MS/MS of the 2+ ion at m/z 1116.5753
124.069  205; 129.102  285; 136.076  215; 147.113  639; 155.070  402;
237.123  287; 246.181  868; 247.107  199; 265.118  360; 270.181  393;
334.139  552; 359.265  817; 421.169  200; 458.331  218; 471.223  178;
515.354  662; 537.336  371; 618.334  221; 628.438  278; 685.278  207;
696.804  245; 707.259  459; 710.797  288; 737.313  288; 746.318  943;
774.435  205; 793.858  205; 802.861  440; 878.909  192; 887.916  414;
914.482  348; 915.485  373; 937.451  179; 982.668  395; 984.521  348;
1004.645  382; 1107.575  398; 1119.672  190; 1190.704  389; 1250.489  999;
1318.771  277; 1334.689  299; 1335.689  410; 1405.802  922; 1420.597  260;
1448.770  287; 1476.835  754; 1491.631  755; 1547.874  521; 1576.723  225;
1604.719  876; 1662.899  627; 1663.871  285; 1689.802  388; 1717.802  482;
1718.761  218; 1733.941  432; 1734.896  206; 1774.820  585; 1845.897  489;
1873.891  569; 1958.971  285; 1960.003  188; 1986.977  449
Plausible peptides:
#1 YTSFADAASQADGLALIGVLVK plus a sodium ion in place of a proton (+21.982 Da), site not determined	very likely
Species: Bos taurus
Observed mass: 2231.136 Da
Peak annotations:
b12: 1250.489
y14: 1405.802
b16: 1604.719
y2: 246.181
y3: 359.265
b15: 1491.631
y15: 1476.835
y5: 515.354
y1: 147.113
y17: 1662.899
b18: 1774.820
b19: 1873.891
b3-H2O: 334.139
y16: 1547.874
a19: 1845.897
b17: 1717.802
b20: 1986.977
y18: 1733.941
precursor-H2O^2: 1107.575
y10: 982.668
internal IGV: 270.181
y12: 1190.704
a17: 1689.802
b2: 265.118
y20^2: 984.521
a2: 237.123
a20: 1958.971
y1-H2O: 129.102
y6: 628.438
y13: 1318.771
b14: 1420.597
a16: 1576.723
y4: 458.331
imm(Y): 136.076
b6: 685.278
y16^2: 774.435
internal SFAD: 421.169
b2-H2O: 247.107
y11: 1119.672

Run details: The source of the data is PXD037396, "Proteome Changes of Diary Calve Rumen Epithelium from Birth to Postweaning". Source organism: Bos taurus. Recorded for this sample: strain: Holstein; material: rumen epithelium. Cleavage enzyme: trypsin. MS/MS on Q Exactive HF, fragmentation by HCD.